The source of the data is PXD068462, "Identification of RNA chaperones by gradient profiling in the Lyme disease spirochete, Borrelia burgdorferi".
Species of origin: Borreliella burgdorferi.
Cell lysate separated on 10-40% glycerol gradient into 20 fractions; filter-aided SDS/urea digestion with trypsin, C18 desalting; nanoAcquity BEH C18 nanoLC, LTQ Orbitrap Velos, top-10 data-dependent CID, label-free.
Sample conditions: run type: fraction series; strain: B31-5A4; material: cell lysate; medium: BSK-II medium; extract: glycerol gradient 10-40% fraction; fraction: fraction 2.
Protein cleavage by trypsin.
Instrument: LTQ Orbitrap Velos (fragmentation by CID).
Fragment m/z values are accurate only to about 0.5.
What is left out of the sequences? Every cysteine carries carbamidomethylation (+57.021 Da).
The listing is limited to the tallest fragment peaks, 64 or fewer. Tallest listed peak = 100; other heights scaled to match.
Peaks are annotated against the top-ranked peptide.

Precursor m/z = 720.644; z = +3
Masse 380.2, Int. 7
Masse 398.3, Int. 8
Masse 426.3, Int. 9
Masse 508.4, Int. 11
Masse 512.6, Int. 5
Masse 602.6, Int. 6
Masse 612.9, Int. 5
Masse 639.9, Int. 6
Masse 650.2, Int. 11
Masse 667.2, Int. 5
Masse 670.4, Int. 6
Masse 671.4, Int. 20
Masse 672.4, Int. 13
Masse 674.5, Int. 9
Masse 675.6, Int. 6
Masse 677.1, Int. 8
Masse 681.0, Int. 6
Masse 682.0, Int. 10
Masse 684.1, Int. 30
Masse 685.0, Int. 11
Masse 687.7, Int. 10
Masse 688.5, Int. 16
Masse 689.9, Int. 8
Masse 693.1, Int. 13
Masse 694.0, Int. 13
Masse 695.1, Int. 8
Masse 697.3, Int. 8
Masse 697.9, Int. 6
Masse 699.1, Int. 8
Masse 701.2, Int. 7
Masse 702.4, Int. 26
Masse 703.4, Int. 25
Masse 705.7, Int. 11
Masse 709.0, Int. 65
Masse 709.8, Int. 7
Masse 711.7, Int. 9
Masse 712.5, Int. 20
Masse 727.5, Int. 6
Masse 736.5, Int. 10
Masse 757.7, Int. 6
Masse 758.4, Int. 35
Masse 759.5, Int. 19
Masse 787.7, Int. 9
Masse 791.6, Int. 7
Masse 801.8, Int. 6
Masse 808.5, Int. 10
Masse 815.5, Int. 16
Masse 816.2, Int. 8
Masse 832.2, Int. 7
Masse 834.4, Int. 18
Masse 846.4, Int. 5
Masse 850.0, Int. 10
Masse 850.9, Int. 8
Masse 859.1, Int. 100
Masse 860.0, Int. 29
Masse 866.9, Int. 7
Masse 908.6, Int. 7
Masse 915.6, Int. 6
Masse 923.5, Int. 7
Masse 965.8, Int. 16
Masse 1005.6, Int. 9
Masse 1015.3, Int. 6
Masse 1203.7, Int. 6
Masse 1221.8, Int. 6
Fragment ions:
508.4	y4
671.4	y5 +Y
758.4	y6 +S
815.5	y13++
859.1	y14++ +S
908.6	y15++ +V
965.8	y16++ +N
850.0	y14-H2O++
426.3	b4-H2O
693.1	b12-H2O++
736.5	b13-H2O++
759.5	y6 M+1
Sequence: ETNVSDSYNKTYSYCKSN, probability 0.90
Mods: only the fixed ones | Molecular formula: C90H134N24O36S | Calculated mass: 2158.9113 Da | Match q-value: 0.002 | From protein: Uncharacterized lipoprotein BBF20 (BB_F20, O51025) | Position in protein: 80-97 | Species: Borreliella burgdorferi | Observed mass: 2158.910 Da | Stretches of unproven order: E1-T2, D6-Y12, C15-N18